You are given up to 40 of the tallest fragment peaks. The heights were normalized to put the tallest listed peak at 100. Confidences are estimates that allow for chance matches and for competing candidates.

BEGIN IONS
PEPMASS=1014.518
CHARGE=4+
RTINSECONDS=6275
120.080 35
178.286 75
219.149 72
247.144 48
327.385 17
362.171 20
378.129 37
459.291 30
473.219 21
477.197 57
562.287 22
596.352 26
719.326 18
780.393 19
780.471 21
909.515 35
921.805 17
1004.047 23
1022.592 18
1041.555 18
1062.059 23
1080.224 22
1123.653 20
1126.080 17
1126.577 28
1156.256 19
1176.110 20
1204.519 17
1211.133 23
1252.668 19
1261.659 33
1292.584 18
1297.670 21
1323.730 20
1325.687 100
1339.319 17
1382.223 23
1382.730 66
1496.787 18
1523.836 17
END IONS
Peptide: VFDDIETNMNLIGATAVEDKLQDQAAETIEALHAAGLK, good
Modifications: none
Formula: C175H284N46O62S
Calculated mass: 4054.0205 Da
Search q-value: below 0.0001
From protein: Phospholipid-transporting ATPase IG (ATP11C, Q8NB49)
Neutral mass: 4054.043 Da
Residues the ladder does not order: V1-F2, I5-E6, T7-L11, G13-A14, A16-V17, E18-D19, K20-A25, A26-E27, A31-L32, A34-K38
Fragment annotation:
120.080	F immonium
219.149	a2
247.144	b2
362.171	b3
378.129	internal-FDD
459.291	y5
473.219	internal-NMNL
477.197	b4
596.352	y6
719.326	b6
780.471	y8
909.515	y9
1004.047	y19^2
1022.592	y10
1123.653	y11
1126.080	y21^2
1126.577	y21^2 isotope
1211.133	y23^2
1261.659	y24^2
1292.584	b11
1323.730	y13
1325.687	y26^2
1382.223	y27^2
1382.730	y27^2 isotope

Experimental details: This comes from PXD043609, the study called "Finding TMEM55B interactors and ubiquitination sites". Organism: Homo sapiens. Sample conditions: strain: U2OS; material: cells; genotype: overexpression of TMEM55B-GFP; extract: GFP immunoprecipitation, gel bands. Protease used: trypsin. Mass spectrometer Orbitrap Fusion Lumos, fragmentation HCD.